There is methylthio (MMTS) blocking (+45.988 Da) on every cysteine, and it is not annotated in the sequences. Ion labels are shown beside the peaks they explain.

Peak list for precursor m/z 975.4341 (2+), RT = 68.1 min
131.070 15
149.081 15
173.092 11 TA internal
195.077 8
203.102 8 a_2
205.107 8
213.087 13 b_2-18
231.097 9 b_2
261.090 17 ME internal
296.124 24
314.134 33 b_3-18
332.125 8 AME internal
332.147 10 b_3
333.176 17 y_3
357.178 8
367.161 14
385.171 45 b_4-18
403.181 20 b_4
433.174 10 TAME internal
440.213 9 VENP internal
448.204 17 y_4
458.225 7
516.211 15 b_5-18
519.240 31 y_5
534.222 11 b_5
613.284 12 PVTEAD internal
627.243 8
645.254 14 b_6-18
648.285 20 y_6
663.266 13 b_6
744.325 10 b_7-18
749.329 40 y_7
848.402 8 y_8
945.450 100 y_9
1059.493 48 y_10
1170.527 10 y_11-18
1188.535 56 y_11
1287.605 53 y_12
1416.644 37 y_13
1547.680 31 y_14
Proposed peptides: {"ETTAMEVENPVTEADGEK": "99%"}
Elemental formula: C79H128N20O35S
Calculated mass: 1948.8572 Da
Explained intensity: 87%
Taxon: Marchantia polymorpha
Measured neutral mass: 1948.854 Da

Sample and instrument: The biological source of the sample is Marchantia polymorpha. Cleaved with trypsin. Instrument: Orbitrap Exploris 480 (fragmentation by HCD).